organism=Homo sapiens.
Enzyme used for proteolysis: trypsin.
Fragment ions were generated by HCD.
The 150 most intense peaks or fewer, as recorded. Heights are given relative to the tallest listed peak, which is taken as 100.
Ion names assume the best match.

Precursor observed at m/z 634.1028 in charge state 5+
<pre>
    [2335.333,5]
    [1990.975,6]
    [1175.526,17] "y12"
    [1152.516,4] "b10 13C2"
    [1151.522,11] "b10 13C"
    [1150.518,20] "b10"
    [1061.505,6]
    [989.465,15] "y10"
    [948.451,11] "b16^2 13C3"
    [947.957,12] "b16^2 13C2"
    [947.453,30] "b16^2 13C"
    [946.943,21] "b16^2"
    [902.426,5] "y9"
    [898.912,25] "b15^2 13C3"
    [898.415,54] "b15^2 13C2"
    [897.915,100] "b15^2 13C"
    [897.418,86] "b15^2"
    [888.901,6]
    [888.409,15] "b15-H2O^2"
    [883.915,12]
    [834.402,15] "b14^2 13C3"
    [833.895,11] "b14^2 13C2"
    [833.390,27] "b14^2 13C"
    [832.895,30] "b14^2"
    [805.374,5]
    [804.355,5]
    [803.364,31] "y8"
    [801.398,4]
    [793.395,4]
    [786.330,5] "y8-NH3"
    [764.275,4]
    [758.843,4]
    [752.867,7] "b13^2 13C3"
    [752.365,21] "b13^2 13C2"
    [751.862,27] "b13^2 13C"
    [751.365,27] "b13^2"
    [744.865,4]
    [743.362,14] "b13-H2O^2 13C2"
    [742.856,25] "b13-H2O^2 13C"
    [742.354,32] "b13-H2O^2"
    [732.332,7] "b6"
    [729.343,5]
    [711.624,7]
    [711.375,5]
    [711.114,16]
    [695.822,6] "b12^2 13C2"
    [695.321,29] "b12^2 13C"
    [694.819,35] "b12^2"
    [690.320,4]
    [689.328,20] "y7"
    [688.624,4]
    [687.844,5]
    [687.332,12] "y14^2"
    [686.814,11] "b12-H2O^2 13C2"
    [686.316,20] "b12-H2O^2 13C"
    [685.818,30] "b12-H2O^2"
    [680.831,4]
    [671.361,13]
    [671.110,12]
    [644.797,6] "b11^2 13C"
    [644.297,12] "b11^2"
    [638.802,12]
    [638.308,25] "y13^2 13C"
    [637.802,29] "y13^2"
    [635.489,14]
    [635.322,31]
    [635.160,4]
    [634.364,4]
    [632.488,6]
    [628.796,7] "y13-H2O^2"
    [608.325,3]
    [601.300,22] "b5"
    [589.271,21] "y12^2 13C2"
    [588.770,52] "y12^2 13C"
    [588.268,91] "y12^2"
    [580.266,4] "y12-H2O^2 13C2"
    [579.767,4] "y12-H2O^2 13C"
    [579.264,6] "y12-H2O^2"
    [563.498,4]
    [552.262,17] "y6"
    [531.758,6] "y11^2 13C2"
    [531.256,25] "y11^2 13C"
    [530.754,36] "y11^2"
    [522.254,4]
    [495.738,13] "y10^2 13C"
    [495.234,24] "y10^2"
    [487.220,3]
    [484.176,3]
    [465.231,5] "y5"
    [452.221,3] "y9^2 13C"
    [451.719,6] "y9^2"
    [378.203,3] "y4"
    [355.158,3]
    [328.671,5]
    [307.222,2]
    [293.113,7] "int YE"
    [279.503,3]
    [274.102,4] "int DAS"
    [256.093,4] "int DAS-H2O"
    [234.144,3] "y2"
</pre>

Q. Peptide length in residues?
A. It contains 29 residues.

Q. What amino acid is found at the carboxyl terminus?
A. Lysine, written K.

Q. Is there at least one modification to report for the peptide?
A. No reportable modification.

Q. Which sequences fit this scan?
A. VTREDMSSLMHTIYEVVDASVNHSSGSSK (99%)

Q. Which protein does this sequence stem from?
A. Protein naked cuticle homolog 2 (NKD2, Q969F2), residues 139 to 167.

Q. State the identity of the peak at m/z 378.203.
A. m/z 378.203 is labelled y4, which refers to the last 4 residues (GSSK), charge 1+.